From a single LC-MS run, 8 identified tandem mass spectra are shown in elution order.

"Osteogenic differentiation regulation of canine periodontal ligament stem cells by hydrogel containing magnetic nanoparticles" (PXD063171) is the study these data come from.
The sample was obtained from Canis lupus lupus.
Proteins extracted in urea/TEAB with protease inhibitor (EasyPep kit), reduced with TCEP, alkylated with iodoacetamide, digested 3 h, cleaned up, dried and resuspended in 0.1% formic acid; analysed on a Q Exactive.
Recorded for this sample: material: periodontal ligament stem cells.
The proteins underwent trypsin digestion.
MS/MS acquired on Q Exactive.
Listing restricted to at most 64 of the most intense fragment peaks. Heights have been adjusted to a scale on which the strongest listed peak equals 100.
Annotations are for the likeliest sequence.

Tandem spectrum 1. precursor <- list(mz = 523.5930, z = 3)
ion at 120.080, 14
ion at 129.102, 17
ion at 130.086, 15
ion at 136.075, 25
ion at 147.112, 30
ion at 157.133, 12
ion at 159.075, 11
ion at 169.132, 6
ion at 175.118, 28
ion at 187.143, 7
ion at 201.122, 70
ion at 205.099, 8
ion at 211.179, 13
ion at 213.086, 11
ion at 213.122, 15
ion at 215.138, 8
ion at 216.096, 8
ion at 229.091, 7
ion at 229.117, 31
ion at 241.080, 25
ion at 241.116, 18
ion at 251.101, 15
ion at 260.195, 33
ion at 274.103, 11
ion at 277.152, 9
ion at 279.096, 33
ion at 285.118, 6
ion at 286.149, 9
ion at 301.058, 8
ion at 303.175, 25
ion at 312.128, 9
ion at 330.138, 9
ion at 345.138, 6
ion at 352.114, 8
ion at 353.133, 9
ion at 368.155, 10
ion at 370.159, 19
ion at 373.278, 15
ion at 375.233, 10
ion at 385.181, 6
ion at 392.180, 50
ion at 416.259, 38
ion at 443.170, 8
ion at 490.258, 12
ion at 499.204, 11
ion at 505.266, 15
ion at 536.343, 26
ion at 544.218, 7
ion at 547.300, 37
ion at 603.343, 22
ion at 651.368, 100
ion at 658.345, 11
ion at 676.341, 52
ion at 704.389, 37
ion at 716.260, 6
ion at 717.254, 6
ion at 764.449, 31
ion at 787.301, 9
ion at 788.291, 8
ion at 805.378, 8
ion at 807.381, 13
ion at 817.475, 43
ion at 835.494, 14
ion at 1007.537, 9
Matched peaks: 129.102 -> y1-H2O | 130.086 -> y1-NH3 | 136.075 -> imm Y | 147.112 -> y1 | 187.143 -> y3^2+ | 229.091 -> b3 | 260.195 -> y2 | 274.103 -> internal TGD | 312.128 -> b4-H2O | 330.138 -> b4 | 345.138 -> internal TGDA | 373.278 -> y3 | 392.180 -> internal IDY | 443.170 -> b5-H2O | 505.266 -> internal IDYL | 536.343 -> y4 | 544.218 -> b6-H2O | 651.368 -> y5 | 716.260 -> b8-H2O | 717.254 -> b8-NH3 | 764.449 -> y6 | 787.301 -> b9-H2O | 788.291 -> b9-NH3 | 817.475 -> y7-H2O | 835.494 -> y7 | 1007.537 -> y9
Candidate: GGNTMTGDAIDYLIK, 0.99
Precursor error: +1.2 ppm | Neutral mass: 1567.757 Da | Order not fixed by the main ion series: G1-N3, M5-T6, G7-D8

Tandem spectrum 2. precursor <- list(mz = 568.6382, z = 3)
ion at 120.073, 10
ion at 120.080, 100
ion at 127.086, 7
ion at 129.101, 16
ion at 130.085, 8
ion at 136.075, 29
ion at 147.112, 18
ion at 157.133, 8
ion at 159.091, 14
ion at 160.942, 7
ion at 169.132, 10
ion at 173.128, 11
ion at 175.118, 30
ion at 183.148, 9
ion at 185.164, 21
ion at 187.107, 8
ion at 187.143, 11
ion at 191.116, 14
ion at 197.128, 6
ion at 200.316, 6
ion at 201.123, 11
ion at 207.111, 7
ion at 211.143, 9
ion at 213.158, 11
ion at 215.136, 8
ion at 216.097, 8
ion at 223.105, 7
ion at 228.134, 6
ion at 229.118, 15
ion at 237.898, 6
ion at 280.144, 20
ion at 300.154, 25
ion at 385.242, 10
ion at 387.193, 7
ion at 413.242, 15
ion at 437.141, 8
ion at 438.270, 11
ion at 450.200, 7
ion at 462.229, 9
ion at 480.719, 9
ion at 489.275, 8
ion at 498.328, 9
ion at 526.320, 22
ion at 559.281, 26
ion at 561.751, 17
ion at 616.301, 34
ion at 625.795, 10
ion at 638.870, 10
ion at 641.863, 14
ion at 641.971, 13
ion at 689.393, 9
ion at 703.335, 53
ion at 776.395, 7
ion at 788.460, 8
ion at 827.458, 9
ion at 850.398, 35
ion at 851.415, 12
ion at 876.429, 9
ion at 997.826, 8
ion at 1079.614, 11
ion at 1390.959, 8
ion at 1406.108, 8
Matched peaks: 120.080 -> imm F | 157.133 -> a2 | 173.128 -> internal IS-CO | 175.118 -> y1 | 201.123 -> internal IS | 216.097 -> internal SQ | 223.105 -> y4-NH3^2+ | 229.118 -> internal DL | 280.144 -> y5^2+ | 300.154 -> b3 | 385.242 -> a4 | 413.242 -> b4 | 450.200 -> internal SQFS | 462.229 -> y4 | 498.328 -> a5 | 526.320 -> b5 | 559.281 -> y5 | 616.301 -> y6 | 703.335 -> y7 | 850.398 -> y8
Candidate: LADLLISQFSGPSAER, 0.98
Precursor error: +2.2 ppm | Neutral mass: 1702.893 Da | Order not fixed by the main ion series: L1-D3, I6-Q8, S13-E15

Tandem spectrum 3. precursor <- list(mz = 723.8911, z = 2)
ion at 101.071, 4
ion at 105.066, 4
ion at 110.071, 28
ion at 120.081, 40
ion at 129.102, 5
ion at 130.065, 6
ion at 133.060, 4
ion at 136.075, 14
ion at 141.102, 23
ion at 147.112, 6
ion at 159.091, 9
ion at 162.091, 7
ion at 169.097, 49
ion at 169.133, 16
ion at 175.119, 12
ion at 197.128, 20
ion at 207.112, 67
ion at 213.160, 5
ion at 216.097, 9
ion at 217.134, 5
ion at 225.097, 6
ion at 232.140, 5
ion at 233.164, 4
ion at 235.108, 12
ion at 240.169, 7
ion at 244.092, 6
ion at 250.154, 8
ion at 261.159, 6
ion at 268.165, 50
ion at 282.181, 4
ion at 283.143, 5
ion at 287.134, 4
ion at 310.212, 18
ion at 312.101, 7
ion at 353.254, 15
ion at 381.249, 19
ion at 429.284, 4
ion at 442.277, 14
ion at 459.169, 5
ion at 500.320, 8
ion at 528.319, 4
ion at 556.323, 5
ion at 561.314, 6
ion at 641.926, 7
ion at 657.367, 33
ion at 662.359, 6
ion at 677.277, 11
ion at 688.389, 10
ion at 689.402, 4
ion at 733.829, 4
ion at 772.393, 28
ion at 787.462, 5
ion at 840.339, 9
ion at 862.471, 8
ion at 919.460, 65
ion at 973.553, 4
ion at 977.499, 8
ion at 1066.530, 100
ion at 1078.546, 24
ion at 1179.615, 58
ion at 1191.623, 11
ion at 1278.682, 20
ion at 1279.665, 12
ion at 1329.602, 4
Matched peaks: 120.081 -> imm F | 141.102 -> a2 | 169.097 -> b2 | 169.133 -> internal PV-CO | 175.119 -> y1 | 197.128 -> internal PV | 213.160 -> internal VL | 216.097 -> internal TN | 232.140 -> y2 | 233.164 -> internal LF-CO | 240.169 -> a3 | 250.154 -> b3-H2O | 261.159 -> internal LF | 268.165 -> b3 | 310.212 -> internal PVL | 353.254 -> a4 | 381.249 -> b4 | 442.277 -> y4 | 500.320 -> a5 | 528.319 -> b5 | 556.323 -> y5 | 657.367 -> y6 | 772.393 -> y7 | 919.460 -> y8 | 1066.530 -> y9 | 1179.615 -> y10 | 1278.682 -> y11
Candidate: APVLFFDTNPIGR, 0.99
Precursor error: +0.7 ppm | Neutral mass: 1445.768 Da | Order not fixed by the main ion series: A1-P2, P10-I11

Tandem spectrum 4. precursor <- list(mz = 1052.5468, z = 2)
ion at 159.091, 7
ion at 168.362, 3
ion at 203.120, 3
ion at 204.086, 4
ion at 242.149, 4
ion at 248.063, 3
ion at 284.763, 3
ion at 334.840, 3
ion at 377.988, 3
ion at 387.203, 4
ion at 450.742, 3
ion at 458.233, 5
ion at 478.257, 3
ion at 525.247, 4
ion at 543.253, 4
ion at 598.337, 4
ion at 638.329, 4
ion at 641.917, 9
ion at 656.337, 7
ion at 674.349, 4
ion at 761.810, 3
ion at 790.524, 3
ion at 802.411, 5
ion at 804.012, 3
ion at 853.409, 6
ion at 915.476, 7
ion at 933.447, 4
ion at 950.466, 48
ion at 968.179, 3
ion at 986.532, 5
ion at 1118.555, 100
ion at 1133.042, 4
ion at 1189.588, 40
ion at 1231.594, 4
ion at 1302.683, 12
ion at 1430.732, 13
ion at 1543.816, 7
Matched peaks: 159.091 -> imm W | 242.149 -> internal LQ | 387.203 -> b3 | 458.233 -> y4 | 543.253 -> b5-H2O | 656.337 -> b6-H2O | 674.349 -> b6 | 802.411 -> b7 | 853.409 -> y9 | 915.476 -> b8 | 933.447 -> y10-NH3 | 950.466 -> y10 | 986.532 -> b9 | 1118.555 -> y12 | 1189.588 -> y13 | 1302.683 -> y14 | 1430.732 -> y15 | 1543.816 -> y16
Candidate: SLWSSLQLAPAPPGPGSPEGR, 0.90
Precursor error: +2.0 ppm | Organism: Canis lupus | Neutral mass: 2103.079 Da | Order not fixed by the main ion series: S1-W3, P10-A11, P13-S17, P18-R21

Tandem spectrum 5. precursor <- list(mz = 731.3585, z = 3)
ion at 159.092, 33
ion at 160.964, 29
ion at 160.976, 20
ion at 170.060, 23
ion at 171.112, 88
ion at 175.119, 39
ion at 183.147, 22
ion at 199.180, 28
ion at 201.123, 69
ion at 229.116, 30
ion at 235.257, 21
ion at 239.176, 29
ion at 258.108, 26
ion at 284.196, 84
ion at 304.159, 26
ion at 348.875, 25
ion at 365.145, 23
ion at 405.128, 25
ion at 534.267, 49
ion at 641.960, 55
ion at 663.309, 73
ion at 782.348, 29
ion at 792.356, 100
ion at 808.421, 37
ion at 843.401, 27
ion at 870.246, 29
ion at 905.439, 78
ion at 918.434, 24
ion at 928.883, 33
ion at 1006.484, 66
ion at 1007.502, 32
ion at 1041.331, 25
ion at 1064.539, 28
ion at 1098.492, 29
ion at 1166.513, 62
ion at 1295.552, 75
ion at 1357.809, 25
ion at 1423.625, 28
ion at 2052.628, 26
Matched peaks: 171.112 -> b2 | 175.119 -> y1 | 201.123 -> internal VE-CO | 229.116 -> internal VE | 258.108 -> internal QE | 284.196 -> b3 | 304.159 -> y2 | 534.267 -> y4 | 663.309 -> y5 | 792.356 -> y6 | 905.439 -> y7 | 1006.484 -> y8 | 1166.513 -> y9 | 1295.552 -> y10 | 1423.625 -> y11
Candidate: AVLLASDVQEC[Carbamidomethyl]TLEEMVER, 0.99
Precursor error: +1.6 ppm | Neutral mass: 2191.054 Da | Order not fixed by the main ion series: A1-V2, L4-V8, M16-V17

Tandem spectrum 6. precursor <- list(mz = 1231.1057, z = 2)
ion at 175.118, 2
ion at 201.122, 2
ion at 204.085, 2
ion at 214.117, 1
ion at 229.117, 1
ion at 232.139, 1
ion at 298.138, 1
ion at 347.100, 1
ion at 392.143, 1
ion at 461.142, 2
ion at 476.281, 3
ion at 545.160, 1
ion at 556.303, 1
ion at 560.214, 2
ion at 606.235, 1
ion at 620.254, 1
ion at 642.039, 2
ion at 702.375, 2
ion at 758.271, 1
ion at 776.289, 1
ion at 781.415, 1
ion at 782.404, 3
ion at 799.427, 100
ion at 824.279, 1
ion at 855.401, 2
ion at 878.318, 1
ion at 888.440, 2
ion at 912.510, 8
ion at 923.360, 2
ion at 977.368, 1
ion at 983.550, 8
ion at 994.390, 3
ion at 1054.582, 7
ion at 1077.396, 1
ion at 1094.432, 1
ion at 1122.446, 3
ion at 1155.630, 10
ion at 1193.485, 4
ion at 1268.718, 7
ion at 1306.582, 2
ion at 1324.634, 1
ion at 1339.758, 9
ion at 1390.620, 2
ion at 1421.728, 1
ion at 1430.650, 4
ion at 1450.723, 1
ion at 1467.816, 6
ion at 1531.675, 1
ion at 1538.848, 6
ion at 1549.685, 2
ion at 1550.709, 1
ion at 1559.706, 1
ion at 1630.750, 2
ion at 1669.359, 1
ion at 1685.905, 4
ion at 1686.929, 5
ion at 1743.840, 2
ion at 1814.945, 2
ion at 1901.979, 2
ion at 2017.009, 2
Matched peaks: 175.118 -> y1 | 201.122 -> internal SL | 214.117 -> b2 | 347.100 -> internal C[Carbamidomethyl]AD | 461.142 -> internal NC[Carbamidomethyl]AD | 476.281 -> y4 | 560.214 -> b5 | 702.375 -> y6 | 758.271 -> b7-H2O | 776.289 -> b7 | 781.415 -> y7-H2O | 782.404 -> y7-NH3 | 799.427 -> y7 | 912.510 -> y8 | 923.360 -> b8 | 977.368 -> b9-NH3 | 983.550 -> y9 | 994.390 -> b9 | 1054.582 -> y10 | 1122.446 -> b10 | 1155.630 -> y11 | 1193.485 -> b11 | 1268.718 -> y12 | 1306.582 -> b12 | 1339.758 -> y13 | 1467.816 -> y14 | 1531.675 -> b15-H2O | 1538.848 -> y15 | 1549.685 -> b15 | 1685.905 -> y16 | 1814.945 -> y17 | 1901.979 -> y18 | 2017.009 -> y19
Candidate: VNC[Carbamidomethyl]ADSEFAQALTAAIPPESLTR, 0.99
Precursor error: +0.6 ppm | Organism: Canis lupus | Neutral mass: 2460.197 Da | Order not fixed by the main ion series: V1-N2, C3-A4, P18-E19, S20-T22

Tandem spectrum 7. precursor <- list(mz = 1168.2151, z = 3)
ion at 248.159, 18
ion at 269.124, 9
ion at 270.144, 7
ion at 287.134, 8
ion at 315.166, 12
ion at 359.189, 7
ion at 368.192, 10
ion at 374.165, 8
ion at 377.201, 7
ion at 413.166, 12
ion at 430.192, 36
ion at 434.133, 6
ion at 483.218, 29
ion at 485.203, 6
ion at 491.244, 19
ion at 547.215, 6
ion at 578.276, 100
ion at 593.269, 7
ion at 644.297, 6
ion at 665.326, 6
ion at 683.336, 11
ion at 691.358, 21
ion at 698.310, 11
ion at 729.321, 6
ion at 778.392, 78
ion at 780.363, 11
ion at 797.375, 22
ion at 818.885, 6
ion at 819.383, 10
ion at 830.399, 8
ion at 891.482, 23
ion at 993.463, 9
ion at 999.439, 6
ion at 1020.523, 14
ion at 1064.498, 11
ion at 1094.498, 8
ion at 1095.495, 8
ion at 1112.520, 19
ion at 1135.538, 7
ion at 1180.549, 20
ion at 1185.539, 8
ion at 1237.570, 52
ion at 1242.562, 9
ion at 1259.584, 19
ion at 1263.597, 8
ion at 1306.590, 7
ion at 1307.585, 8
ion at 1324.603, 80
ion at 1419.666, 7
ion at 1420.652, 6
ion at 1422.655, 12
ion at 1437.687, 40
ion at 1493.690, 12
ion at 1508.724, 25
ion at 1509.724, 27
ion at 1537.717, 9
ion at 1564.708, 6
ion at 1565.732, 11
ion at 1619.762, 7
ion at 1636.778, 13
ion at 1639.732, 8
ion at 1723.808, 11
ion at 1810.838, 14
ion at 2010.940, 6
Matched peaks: 248.159 -> y2 | 269.124 -> internal PGN | 287.134 -> internal AQS | 315.166 -> b3 | 359.189 -> y3-H2O | 368.192 -> internal PGNV | 374.165 -> internal AQSS | 377.201 -> y3 | 413.166 -> b4-NH3 | 430.192 -> b4 | 434.133 -> internal SGC[Carbamidomethyl]E | 483.218 -> internal PGNVD | 491.244 -> y4 | 578.276 -> y5 | 691.358 -> y6 | 698.310 -> b7 | 778.392 -> y7 | 797.375 -> b8 | 818.885 -> y15^2+ | 819.383 -> y15^2+ isotope | 891.482 -> y8 | 999.439 -> b10 | 1020.523 -> y9 | 1094.498 -> b11-H2O | 1095.495 -> b11-NH3 | 1112.520 -> b11 | 1180.549 -> y10 | 1237.570 -> y11 | 1242.562 -> b12-NH3 | 1259.584 -> b12 | 1306.590 -> y12-H2O | 1307.585 -> y12-NH3 | 1324.603 -> y12 | 1419.666 -> y13-H2O | 1420.652 -> y13-NH3 | 1422.655 -> b13 | 1437.687 -> y13 | 1493.690 -> b14 | 1508.724 -> y14 | 1509.724 -> y14 isotope | 1564.708 -> b15 | 1619.762 -> y15-NH3 | 1636.778 -> y15 | 1723.808 -> y16 | 1810.838 -> y17
Candidate: SNLDPGNVDSLFYAAQSSQALSGC[Carbamidomethyl]EISISNETK, 0.99
Precursor error: +0.8 ppm | Organism: Canis lupus | Neutral mass: 3501.623 Da | Order not fixed by the main ion series: S1-L3, P5-N7, D9-S10, T32-K33

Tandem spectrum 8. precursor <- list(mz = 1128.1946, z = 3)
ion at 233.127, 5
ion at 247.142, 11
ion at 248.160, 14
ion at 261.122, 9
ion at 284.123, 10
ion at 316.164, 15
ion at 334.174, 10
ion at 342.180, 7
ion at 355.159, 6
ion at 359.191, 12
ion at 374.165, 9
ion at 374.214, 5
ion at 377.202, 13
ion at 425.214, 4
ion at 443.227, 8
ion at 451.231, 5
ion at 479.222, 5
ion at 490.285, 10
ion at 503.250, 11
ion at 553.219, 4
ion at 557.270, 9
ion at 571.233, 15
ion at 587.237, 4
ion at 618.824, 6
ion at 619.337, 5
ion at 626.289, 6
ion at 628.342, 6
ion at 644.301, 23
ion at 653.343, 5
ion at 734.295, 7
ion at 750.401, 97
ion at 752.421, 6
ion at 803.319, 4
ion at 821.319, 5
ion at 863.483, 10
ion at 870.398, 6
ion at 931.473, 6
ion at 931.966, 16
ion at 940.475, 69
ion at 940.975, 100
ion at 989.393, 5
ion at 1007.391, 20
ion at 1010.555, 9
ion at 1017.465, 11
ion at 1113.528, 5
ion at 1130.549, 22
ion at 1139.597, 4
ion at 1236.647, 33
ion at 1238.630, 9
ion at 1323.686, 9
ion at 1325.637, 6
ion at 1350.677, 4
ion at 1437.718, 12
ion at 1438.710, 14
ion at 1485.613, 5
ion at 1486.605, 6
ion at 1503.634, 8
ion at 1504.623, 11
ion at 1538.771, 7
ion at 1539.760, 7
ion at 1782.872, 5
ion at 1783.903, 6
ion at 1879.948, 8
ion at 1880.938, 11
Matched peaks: 233.127 -> internal YP-CO | 247.142 -> b2 | 248.160 -> y2 | 261.122 -> internal YP | 284.123 -> internal PAD | 316.164 -> b3-H2O | 334.174 -> b3 | 342.180 -> internal PPF | 355.159 -> internal PADA | 359.191 -> y3-H2O | 377.202 -> y3 | 443.227 -> internal PPFT | 479.222 -> b4-H2O | 490.285 -> y4 | 503.250 -> internal PYIE | 557.270 -> internal PPFTN | 571.233 -> internal PADATD | 618.824 -> y10^2+ | 644.301 -> internal PPFTNS | 653.343 -> y5 | 750.401 -> y6 | 863.483 -> y7 | 931.473 -> y16-H2O^2+ | 931.966 -> y16-NH3^2+ | 940.475 -> y16^2+ | 940.975 -> y16^2+ isotope | 1010.555 -> y8 | 1139.597 -> y9 | 1236.647 -> y10 | 1323.686 -> y11 | 1437.718 -> y12 | 1438.710 -> y12 isotope | 1485.613 -> b14-H2O | 1486.605 -> b14-H2O isotope | 1503.634 -> b14 | 1538.771 -> y13 | 1782.872 -> y15 | 1879.948 -> y16 | 1880.938 -> y16 isotope
Candidate: VFSYPADATDYSGEPPFTNSPEFIPYIETK, 0.99
Precursor error: +0.4 ppm | Organism: Canis lupus | Neutral mass: 3381.562 Da | Order not fixed by the main ion series: V1-F2, Y4-E14, P16-F17, T29-K30